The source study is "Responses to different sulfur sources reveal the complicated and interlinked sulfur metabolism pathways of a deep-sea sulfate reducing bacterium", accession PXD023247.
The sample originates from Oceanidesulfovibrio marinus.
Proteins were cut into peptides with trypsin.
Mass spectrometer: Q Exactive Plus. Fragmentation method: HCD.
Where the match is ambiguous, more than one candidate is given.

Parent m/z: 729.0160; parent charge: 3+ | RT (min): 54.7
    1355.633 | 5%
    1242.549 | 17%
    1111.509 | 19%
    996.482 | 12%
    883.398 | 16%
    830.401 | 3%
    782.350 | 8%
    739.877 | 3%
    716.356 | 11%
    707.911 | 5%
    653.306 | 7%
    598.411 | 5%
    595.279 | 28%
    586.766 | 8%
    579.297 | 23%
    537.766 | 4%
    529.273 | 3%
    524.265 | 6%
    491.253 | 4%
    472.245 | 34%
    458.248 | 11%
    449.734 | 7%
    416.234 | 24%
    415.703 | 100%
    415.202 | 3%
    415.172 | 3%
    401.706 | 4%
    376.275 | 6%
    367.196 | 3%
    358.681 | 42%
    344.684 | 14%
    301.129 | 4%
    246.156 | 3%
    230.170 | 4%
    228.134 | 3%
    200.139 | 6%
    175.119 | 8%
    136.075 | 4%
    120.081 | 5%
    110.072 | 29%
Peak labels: y1 175.119, y2 246.156, y4 524.265, y5 653.306, y6 782.350, y7 883.398, y8 996.482, y9 1111.509, y10 1242.549, y11 1355.633, b2 416.234, b3 579.297, b4 716.356, b4^2 358.681, b5 830.401, b5^2 415.703, b6^2 472.245, b7^2 537.766, b8^2 595.279, b8-17^2 586.766, NL-28 internal 200.139, NL internal 228.134, YH internal 301.129, YHN internal 415.172, immonium H 110.072, immonium F 120.081, immonium Y 136.075, intact tag 230.170
First choice: [TMT6plex]-ADYHNLMDLTEEMFAR (confidence 99%)
Molecular formula: C92[13C]4H146N23[15N]O30S2; Theoretical neutral mass: 2184.0183 Da; Bond coverage: 13 of 15; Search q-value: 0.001; Taxon: Oceanidesulfovibrio marinus; Termini: one end was not made by the enzyme; Order taken from the database: A1-D2, M13-F14